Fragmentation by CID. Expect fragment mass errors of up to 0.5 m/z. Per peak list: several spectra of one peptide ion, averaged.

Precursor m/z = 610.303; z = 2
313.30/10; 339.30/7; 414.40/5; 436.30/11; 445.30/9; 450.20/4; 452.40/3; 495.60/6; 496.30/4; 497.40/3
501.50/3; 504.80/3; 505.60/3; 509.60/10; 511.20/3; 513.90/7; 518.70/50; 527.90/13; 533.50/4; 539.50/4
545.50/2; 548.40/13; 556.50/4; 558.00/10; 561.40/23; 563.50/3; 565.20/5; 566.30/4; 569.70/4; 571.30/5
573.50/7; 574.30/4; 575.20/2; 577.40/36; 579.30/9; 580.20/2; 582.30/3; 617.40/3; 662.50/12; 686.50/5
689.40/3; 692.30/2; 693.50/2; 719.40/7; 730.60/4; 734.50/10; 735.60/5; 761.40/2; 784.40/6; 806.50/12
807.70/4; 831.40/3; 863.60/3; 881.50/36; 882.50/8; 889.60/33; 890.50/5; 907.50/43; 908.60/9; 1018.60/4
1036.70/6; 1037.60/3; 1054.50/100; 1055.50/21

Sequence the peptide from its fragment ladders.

Converting the precursor at m/z 610.303 (2+) to neutral mass gives 1218.591 Da.

From a start of water plus a proton (19.018), the y ions read from the C-terminal end:
y2 313.30: +294.28 = perhaps F + F, or F + M(+15.99), or M + Y, or M(+15.99) + M(+15.99) (order unknown)
y3 414.40: +101.10 = T
y? 784.40: +370.00 = residues not identified by this step
y? 881.50: +97.10 = P
Intact peptide (MH+) less the final y ion: 338.10 = residues not identified by this step

b series read N-terminus first; origin at a proton (1.007):
b? 339.30: +338.29 = residues not identified by this step
b? 436.30: +97.00 = P
b? 533.50: +97.20 = P
b? 662.50: +129.00 = E
b? 719.40: +56.90 = G
b? 806.50: +87.10 = S
b? 907.50: +101.00 = T
b? 1054.50: +147.00 = F
Interval from the last b ion to the full peptide (MH+ less H2O): 147.09 = F

So far the sequence reads <338.29>PPEGSTFF, with masses in place of the unread parts.

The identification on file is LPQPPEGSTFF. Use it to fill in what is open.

LPQ accounts for the 338.29 gap (calc. 338.195).
Peptide mass: 1218.592 Da (calculated).

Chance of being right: 0.99
Peaks accounted for: 313.30 is y2, 339.30 is b3, 414.40 is y3, 436.30 is b4, 533.50 is b5, 662.50 is b6, 719.40 is b7, 784.40 is y7, 806.50 is b8, 881.50 is y8, 882.50 is y8 13C, 889.60 is b9-H2O, 907.50 is b9, 908.60 is b9 13C, 1054.50 is b10, 1055.50 is b10 13C